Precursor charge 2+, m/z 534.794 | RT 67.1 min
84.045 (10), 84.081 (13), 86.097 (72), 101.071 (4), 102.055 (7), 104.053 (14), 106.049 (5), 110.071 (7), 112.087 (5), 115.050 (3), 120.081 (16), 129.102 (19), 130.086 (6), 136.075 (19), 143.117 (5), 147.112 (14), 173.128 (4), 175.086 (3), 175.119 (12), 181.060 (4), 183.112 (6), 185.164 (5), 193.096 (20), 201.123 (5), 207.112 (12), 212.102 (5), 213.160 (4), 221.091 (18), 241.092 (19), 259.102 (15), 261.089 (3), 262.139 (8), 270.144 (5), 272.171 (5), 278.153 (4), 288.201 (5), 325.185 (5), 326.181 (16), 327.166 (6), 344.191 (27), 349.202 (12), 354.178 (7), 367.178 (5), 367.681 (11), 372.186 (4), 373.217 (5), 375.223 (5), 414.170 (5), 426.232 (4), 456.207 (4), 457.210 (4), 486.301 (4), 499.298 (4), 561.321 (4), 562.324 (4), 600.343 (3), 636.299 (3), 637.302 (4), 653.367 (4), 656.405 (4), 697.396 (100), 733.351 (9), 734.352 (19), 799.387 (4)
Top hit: GGSGIPNLTPR
Estimated confidence: 99%
Modifications: none; Molecular formula: C45H77N15O15; Share of listed intensity explained: 46%; Bonds covered: 8 of 10; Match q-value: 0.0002; Taxon: Mus musculus; Precursor neutral mass: 1067.573 Da
Fragment assignments: y6+ = 697.396 | immonium L/I = 86.097 | a5+ = 344.191 | b4-H2O+ = 241.092 | b4+ = 259.102 | y1+ = 175.119 | y6++ = 349.202 | b5-H2O+ = 354.178 | y2+ = 272.171 | int. IPN = 325.185 | y3+ = 373.217 | immonium R-NH3 = 112.087 | int. PNLT = 426.232 | b5+ = 372.186 | y4+ = 486.301 | b2+ = 115.050 | y5+ = 600.343

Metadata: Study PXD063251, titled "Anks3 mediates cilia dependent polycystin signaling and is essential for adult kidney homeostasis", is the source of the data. Sampled organism(s): Mus musculus. Conditions of this sample: strain: Pkd1 flox/flox; Pax8rtTA; TetOCre; material: primary kidney cell culture; extract: anti-Anks3 immunoprecipitate, 75 kDa gel band. Digestion enzyme: trypsin. Instrument = Q Exactive Plus.